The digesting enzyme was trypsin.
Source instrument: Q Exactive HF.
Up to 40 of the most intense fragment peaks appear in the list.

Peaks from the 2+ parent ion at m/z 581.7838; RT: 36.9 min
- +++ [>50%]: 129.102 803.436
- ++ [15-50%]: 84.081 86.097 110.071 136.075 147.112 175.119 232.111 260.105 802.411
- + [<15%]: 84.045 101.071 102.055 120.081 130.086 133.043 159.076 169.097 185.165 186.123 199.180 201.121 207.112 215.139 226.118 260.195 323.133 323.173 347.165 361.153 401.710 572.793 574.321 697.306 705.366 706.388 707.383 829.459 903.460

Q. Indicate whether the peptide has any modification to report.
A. Yes, list carbamidomethylation on C1.

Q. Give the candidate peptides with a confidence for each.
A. C[+57.0215]VTPMGLQEK
Posterior probability: 99%

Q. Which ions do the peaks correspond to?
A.
mz,ion
129.102,y1-H2O
86.097,Imm-L/I
232.111,a2
84.081,Imm-K-NH3
802.411,y7
147.112,y1
260.105,b2
903.460,y8
361.153,b3
130.086,y1-NH3
133.043,a1
101.071,Imm-Q
84.045,Imm-E-H2O
705.366,y6
401.710,y7^2
574.321,y5
102.055,Imm-E

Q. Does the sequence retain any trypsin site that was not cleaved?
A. No, none.

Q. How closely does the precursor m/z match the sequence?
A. Theoretical m/z = 581.7834, thus error = +0.7 ppm.

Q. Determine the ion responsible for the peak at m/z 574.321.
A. What appears at m/z 574.321 is y5, namely the last 5 residues (GLQEK), charge 1+.

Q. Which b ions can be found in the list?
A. b2 and b3.